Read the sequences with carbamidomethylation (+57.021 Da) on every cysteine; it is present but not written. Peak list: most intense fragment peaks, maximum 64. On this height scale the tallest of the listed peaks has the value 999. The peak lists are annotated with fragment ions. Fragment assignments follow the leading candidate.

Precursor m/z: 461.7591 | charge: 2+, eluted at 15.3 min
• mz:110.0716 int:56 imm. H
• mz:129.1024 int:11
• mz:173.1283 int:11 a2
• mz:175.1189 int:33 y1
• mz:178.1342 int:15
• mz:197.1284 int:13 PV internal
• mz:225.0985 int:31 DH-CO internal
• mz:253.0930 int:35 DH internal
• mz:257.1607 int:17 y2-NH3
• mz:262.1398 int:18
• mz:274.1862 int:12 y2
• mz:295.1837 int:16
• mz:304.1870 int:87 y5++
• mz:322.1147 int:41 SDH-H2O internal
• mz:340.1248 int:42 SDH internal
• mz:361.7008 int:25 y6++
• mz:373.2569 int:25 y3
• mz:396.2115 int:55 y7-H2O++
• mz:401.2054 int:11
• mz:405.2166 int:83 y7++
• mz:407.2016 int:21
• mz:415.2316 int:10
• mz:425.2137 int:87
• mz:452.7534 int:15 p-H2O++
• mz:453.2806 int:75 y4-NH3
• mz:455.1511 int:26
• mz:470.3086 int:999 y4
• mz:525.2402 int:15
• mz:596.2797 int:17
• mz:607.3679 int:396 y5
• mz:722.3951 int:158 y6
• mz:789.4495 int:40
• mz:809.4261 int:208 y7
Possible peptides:
- LSDHPVVR, probability 0.99
Elemental formula: C40H67N13O12
Share of listed intensity explained: 89%
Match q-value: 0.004
From protein: GST N-terminal domain-containing protein (PPAR00522_LOCUS17437, A0A7S0VEM9)
Observed mass: 921.504 Da
Cleavage: one end was not made by the enzyme

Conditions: The sample was sourced from Polytomella sp. SAG 198.80. Conditions of this sample: strain: SAG 198.80; material: cells; medium: HBP medium with butyrate (1 gC/L); time: exponential growth phase. The sample was digested using trypsin. Mass spectrometer used: Q Exactive HF.